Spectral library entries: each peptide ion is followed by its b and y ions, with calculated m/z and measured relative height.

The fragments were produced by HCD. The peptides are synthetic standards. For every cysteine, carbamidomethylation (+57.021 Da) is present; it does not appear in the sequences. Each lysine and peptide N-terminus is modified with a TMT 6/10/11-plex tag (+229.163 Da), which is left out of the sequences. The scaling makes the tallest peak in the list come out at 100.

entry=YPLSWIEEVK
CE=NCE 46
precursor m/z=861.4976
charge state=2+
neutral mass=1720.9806
Peak m/z & int & Ion \\
376.276 & 66 & y1 \\
393.234 & 100 & b1 \\
475.344 & 30 & y2 \\
490.286 & 20 & b2 \\
603.370 & 18 & b3 \\
604.387 & 18 & y3 \\
690.402 & 28 & b4 \\
733.429 & 23 & y4 \\
846.513 & 10 & y5 \\
876.482 & 8 & b5 \\
989.566 & 3 & b6 \\
1032.593 & 3 & y6 \\
1118.608 & 2 & b7 \\
1119.625 & 4 & y7 \\
END

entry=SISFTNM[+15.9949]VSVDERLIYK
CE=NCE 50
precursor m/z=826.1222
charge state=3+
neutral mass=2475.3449
Peak m/z & int & Ion \\
317.202 & 100 & b1 \\
376.276 & 42 & y1 \\
430.286 & 43 & b2 \\
461.308 & 8 & y5++ \\
517.318 & 66 & b3 \\
525.829 & 26 & y6++ \\
539.339 & 55 & y2 \\
583.343 & 1 & y7++ \\
632.877 & 1 & y8++ \\
652.423 & 23 & y3 \\
664.387 & 30 & b4 \\
676.393 & 3 & y9++ \\
765.434 & 19 & b5 \\
879.477 & 27 & b6 \\
921.608 & 2 & y5 \\
1050.651 & 10 & y6 \\
1165.678 & 2 & y7 \\
1351.778 & 2 & y9 \\
END

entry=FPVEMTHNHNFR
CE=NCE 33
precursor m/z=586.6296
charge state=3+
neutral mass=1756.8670
Peak m/z & int & Ion \\
175.119 & 26 & y1 \\
287.148 & 6 & y4++ \\
322.187 & 10 & y2 \\
344.170 & 7 & y5++ \\
377.239 & 63 & b1 \\
412.699 & 51 & y6++ \\
436.230 & 27 & y3 \\
463.223 & 23 & y7++ \\
528.743 & 15 & y8++ \\
536.278 & 10 & b7++ \\
573.360 & 27 & b3 \\
593.300 & 18 & b8++ \\
661.829 & 5 & b9++ \\
687.332 & 90 & y5 \\
691.325 & 30 & y11++ \\
702.402 & 100 & b4 \\
718.851 & 9 & b10++ \\
824.391 & 43 & y6 \\
833.443 & 34 & b5 \\
925.439 & 22 & y7 \\
934.491 & 35 & b6 \\
1056.479 & 9 & y8 \\
1071.549 & 4 & b7 \\
1185.522 & 10 & y9 \\
END